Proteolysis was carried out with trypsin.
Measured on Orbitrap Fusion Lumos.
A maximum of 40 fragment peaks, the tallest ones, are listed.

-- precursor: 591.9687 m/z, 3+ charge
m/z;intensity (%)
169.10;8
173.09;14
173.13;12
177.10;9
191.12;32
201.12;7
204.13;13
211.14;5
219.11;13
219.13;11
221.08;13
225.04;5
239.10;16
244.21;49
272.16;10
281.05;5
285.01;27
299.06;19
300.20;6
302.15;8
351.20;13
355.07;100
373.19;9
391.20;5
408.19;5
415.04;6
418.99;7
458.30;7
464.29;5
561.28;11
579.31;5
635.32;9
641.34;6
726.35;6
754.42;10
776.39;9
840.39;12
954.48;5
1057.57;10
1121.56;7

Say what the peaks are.
204.13 is y2, 351.20 is y3, 464.29 is y4, 579.31 is y5, 726.35 is y6, 840.39 is y7, 1121.56 is y10, 561.28 is y10^2, 219.11 is b2, 391.20 is b4, 776.39 is y7-CH4SO, 1057.57 is y10-CH4SO, 302.15 is b3-H2O, 373.19 is b4-H2O, 635.32 is b6-H2O, 191.12 is a2, 272.16 is internal TAV

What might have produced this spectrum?
- AFTAVYPALNM(+15.99)DIFGK, almost certain

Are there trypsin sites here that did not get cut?
No missed cleavages.

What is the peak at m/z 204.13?
Identity of m/z 204.13: y2 - the last 2 residues (GK), charge 1+.

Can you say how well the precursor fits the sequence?
The calculated value is m/z 591.9675, and the resulting error is +2.0 ppm.